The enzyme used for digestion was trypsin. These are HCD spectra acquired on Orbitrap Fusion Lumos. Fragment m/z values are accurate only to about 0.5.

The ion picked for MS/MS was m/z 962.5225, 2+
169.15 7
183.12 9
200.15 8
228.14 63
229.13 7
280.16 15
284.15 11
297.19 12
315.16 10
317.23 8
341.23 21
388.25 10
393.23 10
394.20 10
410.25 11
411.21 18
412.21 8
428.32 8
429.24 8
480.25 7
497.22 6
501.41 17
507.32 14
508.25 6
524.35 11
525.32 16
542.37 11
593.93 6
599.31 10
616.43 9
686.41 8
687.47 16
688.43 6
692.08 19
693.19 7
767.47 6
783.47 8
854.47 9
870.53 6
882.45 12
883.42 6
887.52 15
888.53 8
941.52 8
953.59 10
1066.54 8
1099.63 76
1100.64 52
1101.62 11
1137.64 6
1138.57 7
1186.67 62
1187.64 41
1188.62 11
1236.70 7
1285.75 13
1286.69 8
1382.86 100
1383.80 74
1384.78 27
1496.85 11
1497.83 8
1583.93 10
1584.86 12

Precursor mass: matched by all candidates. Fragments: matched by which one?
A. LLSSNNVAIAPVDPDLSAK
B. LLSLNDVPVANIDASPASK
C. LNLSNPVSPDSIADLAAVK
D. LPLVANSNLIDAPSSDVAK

C, LNLSNPVSPDSIADLAAVK. Matches (b and y ions) = 2 for A, 3 for B, 18 for C and 2 for D.

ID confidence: confident
Interpreted peaks: y14 1382.86 | y11 1099.63 | y14 iso1 1383.80 | b2 228.14 | y12 1186.67 | y11 iso1 1100.64 | y12 iso1 1187.64 | b3 341.23 | y14++ 692.08 | b4-NH3 411.21 | y5 501.41 | y7 687.47 | b5-NH3 525.32 | y9 887.52 | y13 1285.75 | y16 iso1 1584.86 | y15 1496.85 | b5-H2O 524.35 | b4-H2O 410.25 | b5 542.37 | y16 1583.93 | y4 388.25 | prec-H2O++ 953.59 | y6-NH3 599.31 | y6 616.43 | y15 iso1 1497.83 | y13 iso1 1286.69 | y8-NH3 or y16-H2O++ 783.47 | y9 iso1 888.53 | y3 317.23 | b4 428.32 | a2 200.15 | y12++ 593.93 | y7 iso1 688.43 | y9-NH3 870.53